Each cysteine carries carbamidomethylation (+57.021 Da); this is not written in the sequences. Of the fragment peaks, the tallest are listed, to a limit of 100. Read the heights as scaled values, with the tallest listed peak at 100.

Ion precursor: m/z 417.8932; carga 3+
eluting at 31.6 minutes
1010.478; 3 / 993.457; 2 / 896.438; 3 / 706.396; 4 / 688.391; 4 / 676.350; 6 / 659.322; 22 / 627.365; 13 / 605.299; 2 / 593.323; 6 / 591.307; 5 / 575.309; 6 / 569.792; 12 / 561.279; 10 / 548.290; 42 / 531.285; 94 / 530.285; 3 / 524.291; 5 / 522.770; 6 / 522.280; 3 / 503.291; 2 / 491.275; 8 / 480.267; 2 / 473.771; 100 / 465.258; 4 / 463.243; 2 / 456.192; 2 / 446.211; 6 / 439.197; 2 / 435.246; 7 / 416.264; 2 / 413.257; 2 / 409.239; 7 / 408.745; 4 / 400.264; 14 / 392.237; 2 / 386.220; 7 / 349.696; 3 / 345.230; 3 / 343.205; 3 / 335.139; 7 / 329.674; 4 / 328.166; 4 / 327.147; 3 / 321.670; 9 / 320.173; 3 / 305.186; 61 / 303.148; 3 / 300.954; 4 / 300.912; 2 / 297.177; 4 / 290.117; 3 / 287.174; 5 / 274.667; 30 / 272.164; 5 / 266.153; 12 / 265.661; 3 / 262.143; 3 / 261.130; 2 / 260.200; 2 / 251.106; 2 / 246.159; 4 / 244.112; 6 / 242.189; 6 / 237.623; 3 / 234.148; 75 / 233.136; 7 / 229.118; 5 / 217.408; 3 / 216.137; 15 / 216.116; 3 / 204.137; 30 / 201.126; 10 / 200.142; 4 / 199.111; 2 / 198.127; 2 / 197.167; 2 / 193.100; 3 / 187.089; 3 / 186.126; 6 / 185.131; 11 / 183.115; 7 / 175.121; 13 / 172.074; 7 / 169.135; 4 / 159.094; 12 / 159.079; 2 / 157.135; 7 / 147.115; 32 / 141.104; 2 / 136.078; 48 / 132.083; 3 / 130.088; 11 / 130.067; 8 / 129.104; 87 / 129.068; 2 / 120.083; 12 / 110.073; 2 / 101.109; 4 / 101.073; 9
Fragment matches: {"147.115": "y1 +K", "204.137": "y2 +G", "305.186": "y3 +T", "548.290": "y5 +GW", "676.350": "y6 +Q", "896.438": "y8 +GY", "1010.478": "y9 +N", "569.792": "y10++ +K", "242.189": "b2 +LK", "413.257": "b4 +NG", "129.104": "y1-H2O", "130.088": "y1-NH3", "186.126": "y2-H2O", "287.174": "y3-H2O", "237.623": "y4-NH3++", "530.285": "y5-H2O", "659.322": "y6-NH3", "329.674": "y6-H2O++", "993.457": "y9-NH3", "561.279": "y10-NH3++", "198.127": "b4-H2O++", "335.139": "internal NGY", "101.073": "immonium Q", "101.109": "immonium K", "136.078": "immonium Y", "159.094": "immonium W"}
Best hit: LKNGYQGWTGK 99%
Modifications: none | Calculated monoisotopic mass: 1250.6408 Da | Precursor mass error: +13.6 ppm | Matched intensity: 40% | Protein match: Rhodanese-like domain-containing protein (RAK27_06245, A0AAW9JP61) | Taxon: Carnobacterium maltaromaticum | Order not shown by the fragments: G7-W8

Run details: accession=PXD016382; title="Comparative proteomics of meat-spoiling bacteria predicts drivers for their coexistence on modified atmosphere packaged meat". Recorded for this sample: material: bacterial cells; medium: meat simulation medium; time: exponential growth phase. enzyme=trypsin. MS/MS on Q Exactive HF-X, fragmentation by HCD.